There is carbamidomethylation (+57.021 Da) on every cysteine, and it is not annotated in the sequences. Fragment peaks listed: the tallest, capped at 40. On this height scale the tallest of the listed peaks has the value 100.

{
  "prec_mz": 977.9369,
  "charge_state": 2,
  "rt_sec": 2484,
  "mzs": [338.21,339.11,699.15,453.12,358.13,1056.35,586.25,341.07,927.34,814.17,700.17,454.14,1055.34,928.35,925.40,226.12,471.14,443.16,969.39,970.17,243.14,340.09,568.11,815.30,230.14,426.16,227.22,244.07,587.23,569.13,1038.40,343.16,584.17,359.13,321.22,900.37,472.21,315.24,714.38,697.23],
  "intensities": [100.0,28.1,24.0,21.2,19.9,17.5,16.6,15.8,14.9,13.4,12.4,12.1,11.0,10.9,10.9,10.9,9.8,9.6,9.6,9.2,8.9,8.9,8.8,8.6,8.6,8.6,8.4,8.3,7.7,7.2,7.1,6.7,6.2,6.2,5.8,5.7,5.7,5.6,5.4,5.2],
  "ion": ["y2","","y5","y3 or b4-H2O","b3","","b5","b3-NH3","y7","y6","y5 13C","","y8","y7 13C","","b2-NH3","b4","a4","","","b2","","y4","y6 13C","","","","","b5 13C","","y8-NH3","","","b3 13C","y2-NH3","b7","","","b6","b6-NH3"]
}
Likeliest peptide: KNDIDQWQLDMDDYR (confidence 99%)
Mods: none
Molecular formula: C83H123N23O30S
Calculated mass: 1953.8527 Da
Mass error: +3.4 ppm
Intensity explained: 69%
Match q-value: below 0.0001
Protein: Uncharacterized lipoprotein YcdA (ycdA, O34538)
Location: 329-343
Organism: Bacillus subtilis
Observed mass: 1953.859 Da

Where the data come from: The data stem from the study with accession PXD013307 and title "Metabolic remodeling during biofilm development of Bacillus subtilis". Sample: Bacillus subtilis subsp. subtilis NCIB 3610 = ATCC 6051 = DSM 10. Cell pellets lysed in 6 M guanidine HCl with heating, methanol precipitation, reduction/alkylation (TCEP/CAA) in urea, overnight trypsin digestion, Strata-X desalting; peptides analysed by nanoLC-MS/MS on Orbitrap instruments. The sample: strain: NCIB 3610; material: pellicle biofilm cells; time: 32 h. Proteolytic enzyme: trypsin. Fragmentation was carried out by HCD. MS2 resolution: low (0.5 m/z tolerance).